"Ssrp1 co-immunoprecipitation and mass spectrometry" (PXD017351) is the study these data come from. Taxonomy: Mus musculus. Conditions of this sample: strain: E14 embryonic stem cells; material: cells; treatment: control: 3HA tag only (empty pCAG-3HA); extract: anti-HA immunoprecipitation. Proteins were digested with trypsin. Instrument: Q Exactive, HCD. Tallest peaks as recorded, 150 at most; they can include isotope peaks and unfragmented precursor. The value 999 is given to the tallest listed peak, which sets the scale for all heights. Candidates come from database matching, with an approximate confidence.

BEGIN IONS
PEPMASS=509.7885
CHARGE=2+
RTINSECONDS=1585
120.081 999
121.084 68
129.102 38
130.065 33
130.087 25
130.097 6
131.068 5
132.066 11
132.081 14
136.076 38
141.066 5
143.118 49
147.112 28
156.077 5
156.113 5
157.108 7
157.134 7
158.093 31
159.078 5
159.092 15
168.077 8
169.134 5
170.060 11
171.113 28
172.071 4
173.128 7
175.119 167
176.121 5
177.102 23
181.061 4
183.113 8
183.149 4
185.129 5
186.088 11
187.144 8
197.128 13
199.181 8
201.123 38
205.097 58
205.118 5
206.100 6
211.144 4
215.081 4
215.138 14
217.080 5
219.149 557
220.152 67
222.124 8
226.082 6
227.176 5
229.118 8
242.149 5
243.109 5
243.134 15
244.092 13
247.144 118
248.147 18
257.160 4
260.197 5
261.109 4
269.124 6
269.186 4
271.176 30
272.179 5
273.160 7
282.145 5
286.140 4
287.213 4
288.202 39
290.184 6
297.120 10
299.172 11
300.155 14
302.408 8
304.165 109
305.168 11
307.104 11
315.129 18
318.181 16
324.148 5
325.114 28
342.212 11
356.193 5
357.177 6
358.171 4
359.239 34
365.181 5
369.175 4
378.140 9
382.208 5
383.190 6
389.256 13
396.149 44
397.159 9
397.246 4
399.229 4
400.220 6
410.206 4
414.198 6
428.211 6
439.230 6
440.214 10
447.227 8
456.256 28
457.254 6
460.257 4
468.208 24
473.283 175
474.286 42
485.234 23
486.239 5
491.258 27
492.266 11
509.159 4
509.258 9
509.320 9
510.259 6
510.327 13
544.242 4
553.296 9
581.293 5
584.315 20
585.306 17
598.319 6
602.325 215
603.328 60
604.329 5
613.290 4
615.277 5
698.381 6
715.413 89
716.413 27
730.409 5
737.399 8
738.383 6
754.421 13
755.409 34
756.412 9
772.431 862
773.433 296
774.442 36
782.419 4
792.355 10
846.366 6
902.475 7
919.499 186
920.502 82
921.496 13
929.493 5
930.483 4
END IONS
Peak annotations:
175.119,y1 +R
288.202,y2 +L
359.239,y3 +A
473.283,y4 +N
602.325,y5 +E
715.413,y6 +L
772.431,y7 +G
919.499,y8 +F
460.257,y8++
247.144,b2 +VF
304.165,b3 +G
157.108,y1-H2O
158.093,y1-NH3
271.176,y2-NH3
342.212,y3-NH3
456.256,y4-NH3
584.315,y5-H2O
698.381,y6-NH3
754.421,y7-H2O
755.409,y7-NH3
902.475,y8-NH3
219.149,a2
143.118,int. GL-CO
157.134,int. AL-CO
171.113,int. GL
177.102,int. FG-CO
185.129,int. AL
186.088,int. NA
205.097,int. FG
215.138,int. LE-CO
226.082,int. EN-H2O
243.134,int. LE
244.092,int. EN
282.145,int. GLE-H2O
297.120,int. ENA-H2O
299.172,int. NAL
300.155,int. GLE
315.129,int. ENA
318.181,int. FGL
357.177,int. LEN
414.198,int. GLEN
428.211,int. LENA
447.227,int. FGLE
120.081,F immonium
121.084,F immonium isotope
176.121,y1 isotope
206.100,int. FG isotope
220.152,a2 isotope
248.147,b2 isotope
272.179,y2-NH3 isotope
305.168,b3 isotope
474.286,y4 isotope
603.328,y5 isotope
604.329,y5 2nd isotope
716.413,y6 isotope
756.412,y7-NH3 isotope
773.433,y7 isotope
774.442,y7 2nd isotope
920.502,y8 isotope
Leading candidate: VFGLENALR (prob. 99%)
Elemental formula: C46H75N13O13; Error: +1.7 ppm; Matched intensity: 84%; Bonds covered: 8 of 8; Taxon: Mus musculus; Measured neutral mass: 1017.562 Da; Order not fixed by the main ion series: none